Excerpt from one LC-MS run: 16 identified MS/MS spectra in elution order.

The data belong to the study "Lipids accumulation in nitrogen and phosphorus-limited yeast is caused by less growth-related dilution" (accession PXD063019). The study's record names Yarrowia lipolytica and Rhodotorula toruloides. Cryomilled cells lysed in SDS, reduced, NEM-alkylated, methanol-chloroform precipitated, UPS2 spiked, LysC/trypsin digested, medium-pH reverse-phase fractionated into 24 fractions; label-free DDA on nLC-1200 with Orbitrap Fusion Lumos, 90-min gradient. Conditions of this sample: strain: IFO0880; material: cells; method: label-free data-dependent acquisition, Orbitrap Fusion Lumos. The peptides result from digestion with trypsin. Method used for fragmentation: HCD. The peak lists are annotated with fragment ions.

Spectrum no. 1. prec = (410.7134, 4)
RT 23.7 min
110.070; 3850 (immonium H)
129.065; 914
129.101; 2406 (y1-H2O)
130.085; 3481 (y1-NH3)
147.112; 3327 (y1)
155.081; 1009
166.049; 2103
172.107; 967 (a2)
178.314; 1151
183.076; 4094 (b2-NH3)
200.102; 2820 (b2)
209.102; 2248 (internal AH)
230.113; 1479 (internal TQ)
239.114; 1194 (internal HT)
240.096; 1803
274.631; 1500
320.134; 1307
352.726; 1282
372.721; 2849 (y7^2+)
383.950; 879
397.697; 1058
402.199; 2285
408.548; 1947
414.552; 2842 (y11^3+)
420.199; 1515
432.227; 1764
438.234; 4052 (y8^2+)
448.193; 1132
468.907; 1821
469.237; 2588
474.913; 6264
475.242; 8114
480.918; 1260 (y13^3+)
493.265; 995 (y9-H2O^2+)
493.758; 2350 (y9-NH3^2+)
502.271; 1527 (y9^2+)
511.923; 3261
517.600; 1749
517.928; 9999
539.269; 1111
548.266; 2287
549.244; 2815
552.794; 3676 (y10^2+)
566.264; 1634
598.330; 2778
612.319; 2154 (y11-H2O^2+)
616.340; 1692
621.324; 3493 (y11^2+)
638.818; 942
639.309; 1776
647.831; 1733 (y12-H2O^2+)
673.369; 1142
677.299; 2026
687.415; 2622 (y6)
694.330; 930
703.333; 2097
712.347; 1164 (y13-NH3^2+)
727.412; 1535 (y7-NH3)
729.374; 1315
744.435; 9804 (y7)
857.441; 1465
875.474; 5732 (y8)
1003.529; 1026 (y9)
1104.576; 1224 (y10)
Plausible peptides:
1) AQQAHTQMGGLRVDK - 0.99
Calculated mass: 1638.8260 Da | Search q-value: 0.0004 | Precursor neutral mass: 1638.824 Da

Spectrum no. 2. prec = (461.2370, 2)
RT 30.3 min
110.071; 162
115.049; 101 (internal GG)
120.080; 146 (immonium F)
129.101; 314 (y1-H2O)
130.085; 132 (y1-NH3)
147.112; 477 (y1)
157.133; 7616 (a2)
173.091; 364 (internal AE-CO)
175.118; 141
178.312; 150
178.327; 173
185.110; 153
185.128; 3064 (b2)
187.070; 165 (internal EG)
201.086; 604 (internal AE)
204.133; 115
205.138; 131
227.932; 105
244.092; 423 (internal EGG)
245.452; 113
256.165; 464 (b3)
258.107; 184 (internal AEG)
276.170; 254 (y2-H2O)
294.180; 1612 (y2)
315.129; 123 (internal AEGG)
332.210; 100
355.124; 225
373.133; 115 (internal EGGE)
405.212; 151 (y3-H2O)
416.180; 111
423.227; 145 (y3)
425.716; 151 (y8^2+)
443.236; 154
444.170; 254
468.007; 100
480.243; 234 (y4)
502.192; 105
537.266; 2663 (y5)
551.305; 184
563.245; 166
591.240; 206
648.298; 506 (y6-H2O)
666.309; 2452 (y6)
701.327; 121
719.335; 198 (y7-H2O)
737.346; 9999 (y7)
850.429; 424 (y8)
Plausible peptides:
1) ALAEGGEFK - 0.99
Calculated mass: 920.4603 Da | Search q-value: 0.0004 | Precursor neutral mass: 920.459 Da

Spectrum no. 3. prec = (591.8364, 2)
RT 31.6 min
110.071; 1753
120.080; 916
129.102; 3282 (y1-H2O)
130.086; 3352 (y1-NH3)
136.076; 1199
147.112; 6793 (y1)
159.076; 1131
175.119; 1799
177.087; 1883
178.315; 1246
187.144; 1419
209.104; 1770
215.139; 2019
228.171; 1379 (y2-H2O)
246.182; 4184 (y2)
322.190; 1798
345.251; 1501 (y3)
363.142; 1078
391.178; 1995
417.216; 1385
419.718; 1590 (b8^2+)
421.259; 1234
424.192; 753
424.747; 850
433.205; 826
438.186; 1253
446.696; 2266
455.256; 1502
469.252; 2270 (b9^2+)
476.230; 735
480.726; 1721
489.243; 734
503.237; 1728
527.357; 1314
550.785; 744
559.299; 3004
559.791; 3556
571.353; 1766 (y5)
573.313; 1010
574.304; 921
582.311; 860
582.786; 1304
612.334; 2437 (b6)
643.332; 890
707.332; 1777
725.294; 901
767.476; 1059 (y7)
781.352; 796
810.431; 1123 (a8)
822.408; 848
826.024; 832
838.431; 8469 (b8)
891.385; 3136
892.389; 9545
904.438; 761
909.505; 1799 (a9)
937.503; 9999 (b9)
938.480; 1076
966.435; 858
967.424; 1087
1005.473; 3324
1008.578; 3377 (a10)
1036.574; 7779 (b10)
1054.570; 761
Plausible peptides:
1) MAGRPVPEVVK - 0.95
Calculated mass: 1181.6591 Da | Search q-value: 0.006 | Precursor neutral mass: 1181.658 Da

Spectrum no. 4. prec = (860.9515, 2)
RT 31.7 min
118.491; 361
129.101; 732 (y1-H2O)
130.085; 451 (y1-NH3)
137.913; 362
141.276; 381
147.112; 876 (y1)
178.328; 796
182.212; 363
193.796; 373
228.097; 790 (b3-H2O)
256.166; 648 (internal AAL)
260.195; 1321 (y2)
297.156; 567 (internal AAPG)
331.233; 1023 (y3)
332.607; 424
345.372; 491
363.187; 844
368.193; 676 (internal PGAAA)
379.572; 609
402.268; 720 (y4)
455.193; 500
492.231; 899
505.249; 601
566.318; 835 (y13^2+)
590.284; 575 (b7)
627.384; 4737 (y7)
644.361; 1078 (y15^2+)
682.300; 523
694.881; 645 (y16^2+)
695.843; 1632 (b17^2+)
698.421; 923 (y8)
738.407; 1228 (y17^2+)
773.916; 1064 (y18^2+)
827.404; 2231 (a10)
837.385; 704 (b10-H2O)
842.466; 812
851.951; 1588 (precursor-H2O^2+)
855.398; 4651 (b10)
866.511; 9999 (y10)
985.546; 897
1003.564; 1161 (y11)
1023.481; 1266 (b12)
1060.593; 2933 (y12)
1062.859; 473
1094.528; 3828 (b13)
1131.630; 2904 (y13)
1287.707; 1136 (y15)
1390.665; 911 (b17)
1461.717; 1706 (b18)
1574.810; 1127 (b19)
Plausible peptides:
1) SSASTGVAGHPAAPGAAALK - 0.99
Calculated mass: 1719.8904 Da | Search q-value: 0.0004 | From protein: BY PROTMAP: gi|647401328|emb|CDR47500.1| RHTO0S14e04324g1_1 [Rhodosporidium toruloides] (FGENESH: predicted gene_2.675, A0A0K3CAS6) | Protein positions: 320-339 | Precursor neutral mass: 1719.888 Da

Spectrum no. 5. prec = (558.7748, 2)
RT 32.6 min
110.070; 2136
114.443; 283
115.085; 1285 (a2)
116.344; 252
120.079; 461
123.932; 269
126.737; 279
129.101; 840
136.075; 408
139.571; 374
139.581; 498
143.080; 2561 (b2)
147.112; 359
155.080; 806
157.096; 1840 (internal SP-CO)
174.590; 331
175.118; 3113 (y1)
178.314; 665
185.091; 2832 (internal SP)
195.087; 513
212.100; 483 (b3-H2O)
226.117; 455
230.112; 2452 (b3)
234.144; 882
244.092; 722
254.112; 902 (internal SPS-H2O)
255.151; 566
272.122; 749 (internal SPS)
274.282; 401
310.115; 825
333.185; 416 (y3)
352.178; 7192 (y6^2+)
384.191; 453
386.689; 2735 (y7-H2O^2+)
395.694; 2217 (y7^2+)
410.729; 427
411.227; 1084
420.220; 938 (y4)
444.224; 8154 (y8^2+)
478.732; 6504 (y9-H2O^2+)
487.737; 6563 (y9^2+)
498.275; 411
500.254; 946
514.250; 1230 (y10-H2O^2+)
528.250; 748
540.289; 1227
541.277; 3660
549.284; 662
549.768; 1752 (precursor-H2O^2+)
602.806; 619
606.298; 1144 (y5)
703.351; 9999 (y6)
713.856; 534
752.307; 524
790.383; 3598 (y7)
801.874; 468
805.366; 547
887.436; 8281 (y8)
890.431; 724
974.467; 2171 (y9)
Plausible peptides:
1) AASPSPWSSAR - 0.99
Calculated mass: 1115.5360 Da | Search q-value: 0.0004 | Precursor neutral mass: 1115.535 Da

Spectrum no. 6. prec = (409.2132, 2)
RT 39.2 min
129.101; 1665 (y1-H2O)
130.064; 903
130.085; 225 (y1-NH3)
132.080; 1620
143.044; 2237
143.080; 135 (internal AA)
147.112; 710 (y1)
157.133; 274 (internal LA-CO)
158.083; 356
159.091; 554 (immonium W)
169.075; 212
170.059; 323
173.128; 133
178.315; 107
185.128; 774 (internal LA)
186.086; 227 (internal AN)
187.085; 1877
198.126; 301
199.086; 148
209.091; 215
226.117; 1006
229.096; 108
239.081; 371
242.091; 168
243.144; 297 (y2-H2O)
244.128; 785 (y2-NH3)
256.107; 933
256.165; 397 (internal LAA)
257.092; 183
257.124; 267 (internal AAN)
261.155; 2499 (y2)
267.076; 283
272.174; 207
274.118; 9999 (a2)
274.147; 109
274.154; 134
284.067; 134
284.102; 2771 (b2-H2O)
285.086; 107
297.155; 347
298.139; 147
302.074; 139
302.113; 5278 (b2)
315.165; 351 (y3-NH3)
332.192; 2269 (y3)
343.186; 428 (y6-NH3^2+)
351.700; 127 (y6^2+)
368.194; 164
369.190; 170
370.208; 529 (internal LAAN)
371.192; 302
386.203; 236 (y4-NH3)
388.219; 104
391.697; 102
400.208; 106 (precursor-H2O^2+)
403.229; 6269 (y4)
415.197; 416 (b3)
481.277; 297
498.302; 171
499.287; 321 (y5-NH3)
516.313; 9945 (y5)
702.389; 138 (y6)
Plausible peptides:
1) DWLAANK - 0.99
Calculated mass: 816.4130 Da | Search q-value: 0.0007 | Precursor neutral mass: 816.412 Da

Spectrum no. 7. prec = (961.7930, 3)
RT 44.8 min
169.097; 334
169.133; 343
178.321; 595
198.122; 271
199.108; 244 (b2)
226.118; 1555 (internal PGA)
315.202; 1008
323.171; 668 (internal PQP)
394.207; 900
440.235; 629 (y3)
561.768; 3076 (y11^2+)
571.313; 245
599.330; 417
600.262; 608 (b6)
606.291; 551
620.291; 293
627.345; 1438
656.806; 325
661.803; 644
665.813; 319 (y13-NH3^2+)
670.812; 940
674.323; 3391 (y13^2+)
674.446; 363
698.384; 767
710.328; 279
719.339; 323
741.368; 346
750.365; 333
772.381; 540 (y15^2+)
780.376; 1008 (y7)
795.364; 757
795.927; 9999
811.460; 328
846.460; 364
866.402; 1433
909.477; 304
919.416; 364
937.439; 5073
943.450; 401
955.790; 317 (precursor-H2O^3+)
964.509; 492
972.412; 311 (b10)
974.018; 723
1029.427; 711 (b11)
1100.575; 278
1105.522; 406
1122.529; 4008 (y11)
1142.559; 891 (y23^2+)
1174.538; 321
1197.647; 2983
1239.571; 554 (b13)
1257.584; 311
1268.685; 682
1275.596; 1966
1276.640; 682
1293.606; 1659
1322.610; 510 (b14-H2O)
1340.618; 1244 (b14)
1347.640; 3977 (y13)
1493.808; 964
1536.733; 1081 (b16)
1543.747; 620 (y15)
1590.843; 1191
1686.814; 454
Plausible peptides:
1) TPTGNEPGAM[Oxidation]GPLTPVPQPGSTPAGDHQR - 0.90
Calculated mass: 2882.3617 Da | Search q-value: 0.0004 | From protein: non-specific serine/threonine protein kinase (FGENESH: predicted gene_9.447, A0A0K3CLB2) | Protein positions: 345-373 | Precursor neutral mass: 2882.357 Da

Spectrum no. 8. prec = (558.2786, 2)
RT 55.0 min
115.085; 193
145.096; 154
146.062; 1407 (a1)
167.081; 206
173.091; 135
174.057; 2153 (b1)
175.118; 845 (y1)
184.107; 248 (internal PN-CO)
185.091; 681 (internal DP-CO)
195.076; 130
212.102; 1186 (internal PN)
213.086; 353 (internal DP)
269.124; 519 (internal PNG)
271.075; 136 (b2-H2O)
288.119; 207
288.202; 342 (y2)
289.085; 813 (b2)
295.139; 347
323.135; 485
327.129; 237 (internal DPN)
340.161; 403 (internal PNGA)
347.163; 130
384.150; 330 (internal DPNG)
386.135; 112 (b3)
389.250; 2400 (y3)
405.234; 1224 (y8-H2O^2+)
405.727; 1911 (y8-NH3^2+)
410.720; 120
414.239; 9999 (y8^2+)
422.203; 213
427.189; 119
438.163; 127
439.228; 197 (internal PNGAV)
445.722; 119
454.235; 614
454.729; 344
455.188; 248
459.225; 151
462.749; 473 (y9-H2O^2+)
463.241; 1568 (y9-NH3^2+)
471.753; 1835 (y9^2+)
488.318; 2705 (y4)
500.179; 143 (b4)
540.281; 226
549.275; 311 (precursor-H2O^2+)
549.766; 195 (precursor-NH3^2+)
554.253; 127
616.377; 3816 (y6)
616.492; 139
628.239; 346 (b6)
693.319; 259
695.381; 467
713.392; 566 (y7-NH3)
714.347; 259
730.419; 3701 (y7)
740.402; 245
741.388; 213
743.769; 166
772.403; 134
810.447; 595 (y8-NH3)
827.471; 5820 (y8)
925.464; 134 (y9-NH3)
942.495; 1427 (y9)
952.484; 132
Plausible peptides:
1) [Acetyl]-MDPNGAVTIR - 0.99
Calculated mass: 1114.5441 Da | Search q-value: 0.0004 | Precursor neutral mass: 1114.543 Da

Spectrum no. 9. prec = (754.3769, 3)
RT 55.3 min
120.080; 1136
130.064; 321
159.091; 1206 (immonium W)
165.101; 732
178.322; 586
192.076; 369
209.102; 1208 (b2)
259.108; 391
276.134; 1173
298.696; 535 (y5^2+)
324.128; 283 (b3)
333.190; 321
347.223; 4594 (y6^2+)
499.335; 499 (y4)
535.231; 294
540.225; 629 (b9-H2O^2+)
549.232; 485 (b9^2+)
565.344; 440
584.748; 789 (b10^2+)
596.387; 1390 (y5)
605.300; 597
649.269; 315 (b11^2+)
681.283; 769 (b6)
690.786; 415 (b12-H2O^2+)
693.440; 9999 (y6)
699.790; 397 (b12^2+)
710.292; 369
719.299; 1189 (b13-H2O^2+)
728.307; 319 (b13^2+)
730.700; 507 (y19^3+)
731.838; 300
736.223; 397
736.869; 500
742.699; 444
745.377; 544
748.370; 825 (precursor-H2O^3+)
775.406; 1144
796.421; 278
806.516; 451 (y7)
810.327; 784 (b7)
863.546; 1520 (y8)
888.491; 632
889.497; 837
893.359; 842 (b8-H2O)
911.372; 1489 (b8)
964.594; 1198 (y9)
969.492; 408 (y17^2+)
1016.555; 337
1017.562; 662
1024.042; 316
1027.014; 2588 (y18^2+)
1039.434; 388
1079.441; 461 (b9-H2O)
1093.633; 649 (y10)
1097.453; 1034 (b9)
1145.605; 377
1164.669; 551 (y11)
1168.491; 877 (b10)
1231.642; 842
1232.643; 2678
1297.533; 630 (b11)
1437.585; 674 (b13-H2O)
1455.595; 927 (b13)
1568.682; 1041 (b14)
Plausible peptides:
1) AHDEEVETWAETGLPPPVRK - 0.99
Calculated mass: 2260.1124 Da | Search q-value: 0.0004 | Precursor neutral mass: 2260.109 Da

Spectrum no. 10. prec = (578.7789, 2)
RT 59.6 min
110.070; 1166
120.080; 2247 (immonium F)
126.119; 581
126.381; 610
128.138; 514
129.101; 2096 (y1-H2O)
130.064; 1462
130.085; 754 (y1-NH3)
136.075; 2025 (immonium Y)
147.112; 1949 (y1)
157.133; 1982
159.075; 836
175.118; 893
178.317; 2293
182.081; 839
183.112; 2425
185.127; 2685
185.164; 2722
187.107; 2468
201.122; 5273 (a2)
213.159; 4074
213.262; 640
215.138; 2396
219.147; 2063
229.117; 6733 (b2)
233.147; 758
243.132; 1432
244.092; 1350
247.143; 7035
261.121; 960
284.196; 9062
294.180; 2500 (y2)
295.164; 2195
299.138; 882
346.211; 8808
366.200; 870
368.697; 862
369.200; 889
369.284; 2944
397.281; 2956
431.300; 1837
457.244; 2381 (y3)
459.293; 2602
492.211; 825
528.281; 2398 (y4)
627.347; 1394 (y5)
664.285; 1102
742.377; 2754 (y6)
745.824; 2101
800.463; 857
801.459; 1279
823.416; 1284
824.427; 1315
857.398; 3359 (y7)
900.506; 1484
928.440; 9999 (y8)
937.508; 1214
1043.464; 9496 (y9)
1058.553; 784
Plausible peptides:
1) LDADDVAYFK - 0.99
Calculated mass: 1155.5448 Da | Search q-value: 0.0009 | Precursor neutral mass: 1155.543 Da

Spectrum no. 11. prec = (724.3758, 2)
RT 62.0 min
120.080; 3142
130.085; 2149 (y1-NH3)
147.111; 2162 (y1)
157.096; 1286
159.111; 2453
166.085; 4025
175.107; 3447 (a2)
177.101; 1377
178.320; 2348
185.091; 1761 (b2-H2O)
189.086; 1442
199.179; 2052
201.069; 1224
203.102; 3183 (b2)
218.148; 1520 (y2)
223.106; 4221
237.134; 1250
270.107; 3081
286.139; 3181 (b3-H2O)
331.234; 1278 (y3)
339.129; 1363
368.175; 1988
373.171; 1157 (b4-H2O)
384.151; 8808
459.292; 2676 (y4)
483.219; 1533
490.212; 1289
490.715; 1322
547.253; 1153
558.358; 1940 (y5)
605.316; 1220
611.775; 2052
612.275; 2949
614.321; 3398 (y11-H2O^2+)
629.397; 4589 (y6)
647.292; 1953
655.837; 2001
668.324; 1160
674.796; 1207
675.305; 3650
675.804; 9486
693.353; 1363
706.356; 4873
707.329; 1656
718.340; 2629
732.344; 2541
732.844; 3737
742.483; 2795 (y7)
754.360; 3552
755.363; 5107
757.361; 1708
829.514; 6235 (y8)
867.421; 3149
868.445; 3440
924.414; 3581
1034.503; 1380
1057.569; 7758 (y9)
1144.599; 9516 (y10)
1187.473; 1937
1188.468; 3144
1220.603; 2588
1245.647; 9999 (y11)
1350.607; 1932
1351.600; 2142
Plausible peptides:
1) TTTSC[Nethylmaleimide]SLAVQLAK - 0.99
Calculated mass: 1446.7388 Da | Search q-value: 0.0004 | Precursor neutral mass: 1446.737 Da

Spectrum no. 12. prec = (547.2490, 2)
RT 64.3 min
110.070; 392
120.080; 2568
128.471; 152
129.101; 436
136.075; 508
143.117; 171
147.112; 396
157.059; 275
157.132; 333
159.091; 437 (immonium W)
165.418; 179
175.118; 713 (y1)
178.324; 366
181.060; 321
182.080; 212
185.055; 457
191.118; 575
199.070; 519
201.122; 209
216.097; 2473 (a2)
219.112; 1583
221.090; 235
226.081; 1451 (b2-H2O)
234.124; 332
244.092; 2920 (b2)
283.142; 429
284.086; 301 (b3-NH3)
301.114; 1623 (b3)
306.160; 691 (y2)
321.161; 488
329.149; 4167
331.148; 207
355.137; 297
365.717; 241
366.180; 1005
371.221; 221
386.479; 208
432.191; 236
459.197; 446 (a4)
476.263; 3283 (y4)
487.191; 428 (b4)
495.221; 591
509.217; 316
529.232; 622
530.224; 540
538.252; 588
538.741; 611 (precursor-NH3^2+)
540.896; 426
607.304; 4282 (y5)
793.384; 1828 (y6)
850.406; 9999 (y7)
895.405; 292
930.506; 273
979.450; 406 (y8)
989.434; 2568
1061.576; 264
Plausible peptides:
1) NEGWMGLMR - 0.99
Calculated mass: 1092.4845 Da | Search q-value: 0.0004 | Precursor neutral mass: 1092.483 Da

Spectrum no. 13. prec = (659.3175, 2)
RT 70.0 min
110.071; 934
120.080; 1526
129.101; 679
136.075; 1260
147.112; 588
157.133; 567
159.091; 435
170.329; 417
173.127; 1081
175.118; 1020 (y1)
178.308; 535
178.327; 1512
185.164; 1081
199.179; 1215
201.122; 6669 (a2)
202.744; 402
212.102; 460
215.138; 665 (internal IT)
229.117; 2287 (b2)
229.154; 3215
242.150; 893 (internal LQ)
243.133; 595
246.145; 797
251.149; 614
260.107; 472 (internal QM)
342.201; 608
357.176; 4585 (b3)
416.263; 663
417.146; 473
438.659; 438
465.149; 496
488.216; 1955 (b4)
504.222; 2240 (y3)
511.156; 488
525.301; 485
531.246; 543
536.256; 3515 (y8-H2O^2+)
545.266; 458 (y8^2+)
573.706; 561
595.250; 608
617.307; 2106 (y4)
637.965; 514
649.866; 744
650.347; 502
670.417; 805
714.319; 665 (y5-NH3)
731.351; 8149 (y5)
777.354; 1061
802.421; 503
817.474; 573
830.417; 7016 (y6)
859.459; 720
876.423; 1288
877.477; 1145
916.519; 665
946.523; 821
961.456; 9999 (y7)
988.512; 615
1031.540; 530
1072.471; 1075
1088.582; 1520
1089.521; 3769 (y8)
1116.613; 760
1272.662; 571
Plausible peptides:
1) DLQMVNITC[Nethylmaleimide]R - 0.99
Calculated mass: 1316.6217 Da | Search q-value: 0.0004 | Precursor neutral mass: 1316.620 Da

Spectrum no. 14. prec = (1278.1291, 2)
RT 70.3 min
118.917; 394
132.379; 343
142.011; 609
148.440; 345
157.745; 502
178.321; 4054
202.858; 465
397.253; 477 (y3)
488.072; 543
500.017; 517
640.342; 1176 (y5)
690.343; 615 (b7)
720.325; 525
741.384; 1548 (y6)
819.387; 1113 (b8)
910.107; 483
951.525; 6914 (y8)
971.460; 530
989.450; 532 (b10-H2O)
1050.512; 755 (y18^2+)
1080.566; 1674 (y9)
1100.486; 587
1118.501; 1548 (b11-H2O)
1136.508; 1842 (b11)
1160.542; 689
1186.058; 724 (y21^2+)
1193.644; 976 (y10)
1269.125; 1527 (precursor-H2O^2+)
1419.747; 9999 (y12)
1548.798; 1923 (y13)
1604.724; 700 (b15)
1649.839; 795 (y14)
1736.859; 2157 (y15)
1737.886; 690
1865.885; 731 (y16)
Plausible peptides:
1) ALGVDSFESTEPELEPITNEHIK - 0.99
Calculated mass: 2554.2439 Da | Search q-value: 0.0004 | Precursor neutral mass: 2554.244 Da

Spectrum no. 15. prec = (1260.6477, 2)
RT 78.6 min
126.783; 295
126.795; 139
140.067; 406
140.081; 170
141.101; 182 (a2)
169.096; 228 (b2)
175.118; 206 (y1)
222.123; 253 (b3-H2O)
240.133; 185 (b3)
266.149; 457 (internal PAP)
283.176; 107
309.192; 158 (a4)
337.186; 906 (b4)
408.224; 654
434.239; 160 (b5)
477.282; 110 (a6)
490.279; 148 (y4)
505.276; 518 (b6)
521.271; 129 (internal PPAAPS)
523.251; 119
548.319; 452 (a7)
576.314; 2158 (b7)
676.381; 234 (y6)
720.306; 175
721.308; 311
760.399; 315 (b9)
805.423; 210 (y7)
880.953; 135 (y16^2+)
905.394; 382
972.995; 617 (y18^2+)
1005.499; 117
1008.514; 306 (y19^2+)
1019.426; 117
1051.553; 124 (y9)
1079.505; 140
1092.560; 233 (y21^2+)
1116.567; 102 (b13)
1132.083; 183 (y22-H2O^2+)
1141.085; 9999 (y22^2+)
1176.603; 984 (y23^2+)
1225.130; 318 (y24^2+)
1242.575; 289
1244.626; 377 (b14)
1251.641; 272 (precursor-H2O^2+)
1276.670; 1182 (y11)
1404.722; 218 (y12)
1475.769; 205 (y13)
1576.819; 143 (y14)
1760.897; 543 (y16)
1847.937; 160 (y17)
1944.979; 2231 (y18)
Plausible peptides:
1) APAPPAAPSPSTAQPQFVESVMAIR - 0.99
Calculated mass: 2519.2842 Da | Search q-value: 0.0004 | Precursor neutral mass: 2519.281 Da

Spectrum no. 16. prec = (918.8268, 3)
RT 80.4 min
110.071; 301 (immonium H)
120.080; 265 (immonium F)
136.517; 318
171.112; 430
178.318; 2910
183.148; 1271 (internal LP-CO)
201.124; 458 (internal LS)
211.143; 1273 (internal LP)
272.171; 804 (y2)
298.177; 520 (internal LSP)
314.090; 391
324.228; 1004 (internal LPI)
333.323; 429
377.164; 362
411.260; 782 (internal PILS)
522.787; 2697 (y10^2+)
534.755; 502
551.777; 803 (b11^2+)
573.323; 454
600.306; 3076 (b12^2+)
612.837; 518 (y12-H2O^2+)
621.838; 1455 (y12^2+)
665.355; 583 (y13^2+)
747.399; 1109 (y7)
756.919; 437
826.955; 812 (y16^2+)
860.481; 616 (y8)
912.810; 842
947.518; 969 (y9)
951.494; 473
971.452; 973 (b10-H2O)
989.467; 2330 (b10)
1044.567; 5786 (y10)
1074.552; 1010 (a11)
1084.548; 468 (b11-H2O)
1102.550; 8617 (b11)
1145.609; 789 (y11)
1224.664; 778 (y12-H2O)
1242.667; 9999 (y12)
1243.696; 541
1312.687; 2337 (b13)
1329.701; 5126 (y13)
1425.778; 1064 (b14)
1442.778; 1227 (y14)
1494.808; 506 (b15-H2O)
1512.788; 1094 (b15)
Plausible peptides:
1) SFLASHSTSALPILSPTPSLSSTSLPR - 0.90
Calculated mass: 2753.4600 Da | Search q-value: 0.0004 | Precursor neutral mass: 2753.459 Da